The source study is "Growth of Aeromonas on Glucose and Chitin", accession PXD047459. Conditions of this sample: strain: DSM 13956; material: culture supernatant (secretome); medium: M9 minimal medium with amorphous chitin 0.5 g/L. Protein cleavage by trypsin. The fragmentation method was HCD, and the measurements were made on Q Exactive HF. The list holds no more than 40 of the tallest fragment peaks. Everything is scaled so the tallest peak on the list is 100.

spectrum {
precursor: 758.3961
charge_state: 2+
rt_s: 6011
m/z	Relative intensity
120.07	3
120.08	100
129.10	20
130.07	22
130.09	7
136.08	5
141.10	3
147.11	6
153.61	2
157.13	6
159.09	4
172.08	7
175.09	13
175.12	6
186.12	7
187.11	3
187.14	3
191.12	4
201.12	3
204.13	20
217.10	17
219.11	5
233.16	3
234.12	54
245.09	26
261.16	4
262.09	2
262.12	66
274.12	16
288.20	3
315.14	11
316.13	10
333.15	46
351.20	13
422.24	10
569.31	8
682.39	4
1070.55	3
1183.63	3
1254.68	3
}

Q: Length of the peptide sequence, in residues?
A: A total of 14 residues.

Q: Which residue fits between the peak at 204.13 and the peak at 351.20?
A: The spacing of 147.07 matches phenylalanine (F), whose residue mass is 147.07.

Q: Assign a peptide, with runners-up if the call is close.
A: {"NFALSSDVLFAFGK": 0.99}

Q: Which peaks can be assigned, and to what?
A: y1 = 147.11, y2 = 204.13, y3 = 351.20, y4 = 422.24, y5 = 569.31, y6 = 682.39, y10 = 1070.55, y11 = 1183.63, y12 = 1254.68, b2 = 262.12, b3 = 333.15, y1-H2O = 129.10, y1-NH3 = 130.09, y2-H2O = 186.12, y2-NH3 = 187.11, b2-NH3 = 245.09, b3-H2O = 315.14, b3-NH3 = 316.13, a2 = 234.12, int. FA-CO = 191.12, int. LS = 201.12, int. FA = 219.11, int. LF-CO = 233.16, int. LF = 261.16, F immonium = 120.08

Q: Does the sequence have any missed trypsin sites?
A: Zero.